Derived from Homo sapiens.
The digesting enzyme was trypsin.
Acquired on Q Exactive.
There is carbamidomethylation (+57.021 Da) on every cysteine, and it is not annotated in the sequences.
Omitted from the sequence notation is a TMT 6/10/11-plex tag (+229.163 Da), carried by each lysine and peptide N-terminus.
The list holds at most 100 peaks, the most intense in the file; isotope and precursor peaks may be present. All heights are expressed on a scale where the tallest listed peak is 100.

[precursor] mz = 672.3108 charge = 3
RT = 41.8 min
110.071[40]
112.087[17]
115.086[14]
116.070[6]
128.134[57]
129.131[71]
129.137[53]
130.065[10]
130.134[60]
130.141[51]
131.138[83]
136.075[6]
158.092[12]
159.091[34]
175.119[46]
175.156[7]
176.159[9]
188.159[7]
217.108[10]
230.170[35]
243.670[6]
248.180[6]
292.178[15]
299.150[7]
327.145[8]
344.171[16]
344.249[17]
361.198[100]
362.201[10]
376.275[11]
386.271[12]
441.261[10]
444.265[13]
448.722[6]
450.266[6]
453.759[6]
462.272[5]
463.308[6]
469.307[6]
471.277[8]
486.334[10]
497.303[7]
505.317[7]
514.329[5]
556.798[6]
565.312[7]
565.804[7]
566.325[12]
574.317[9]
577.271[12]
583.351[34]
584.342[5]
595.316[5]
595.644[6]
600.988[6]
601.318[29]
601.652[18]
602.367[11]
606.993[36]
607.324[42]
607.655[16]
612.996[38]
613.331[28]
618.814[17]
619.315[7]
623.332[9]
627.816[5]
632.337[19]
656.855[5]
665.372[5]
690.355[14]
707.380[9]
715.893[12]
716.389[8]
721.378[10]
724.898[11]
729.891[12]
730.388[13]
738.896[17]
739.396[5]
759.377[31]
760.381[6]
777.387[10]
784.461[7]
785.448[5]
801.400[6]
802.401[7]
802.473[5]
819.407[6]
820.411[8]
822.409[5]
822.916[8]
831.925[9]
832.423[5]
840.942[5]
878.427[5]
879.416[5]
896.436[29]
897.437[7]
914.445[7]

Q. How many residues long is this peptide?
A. The peptide has 14 residues.

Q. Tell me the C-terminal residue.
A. Arginine, symbol R.

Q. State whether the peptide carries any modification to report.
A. Yes, phosphorylation on S4 and phosphorylation on S9.

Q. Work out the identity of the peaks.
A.
* 175.119 = y1
* 361.198 = y2
* 577.271 = y4
* 690.355 = y5
* 386.271 = b1
* 514.329 = b3
* 158.092 = y1-NH3
* 344.171 = y2-NH3
* 759.377 = y6-H3PO4
* 896.436 = y7-H3PO4
* 448.722 = y7-H3PO4++
* 618.814 = y10-H3PO4++
* 497.303 = b3-NH3
* 583.351 = b4-H3PO4
* 292.178 = b4-H3PO4++
* 462.272 = b7-H3PO4++
* 486.334 = a3
* 110.071 = imm. H
* 112.087 = imm. R-NH3
* 159.091 = imm. W
* 230.170 = intact tag
* 128.134 = reporter ion
* 129.131 = reporter ion
* 129.137 = reporter ion
* 130.134 = reporter ion
* 130.141 = reporter ion
* 131.138 = reporter ion
* 362.201 = y2 isotope
* 619.315 = y10-H3PO4++ isotope
* 760.381 = y6-H3PO4 isotope
* 897.437 = y7-H3PO4 isotope

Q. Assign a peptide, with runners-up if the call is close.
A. RGAS(+79.97)PSRHS(+79.97)ISEWR (90%)

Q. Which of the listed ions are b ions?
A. b1 and b3.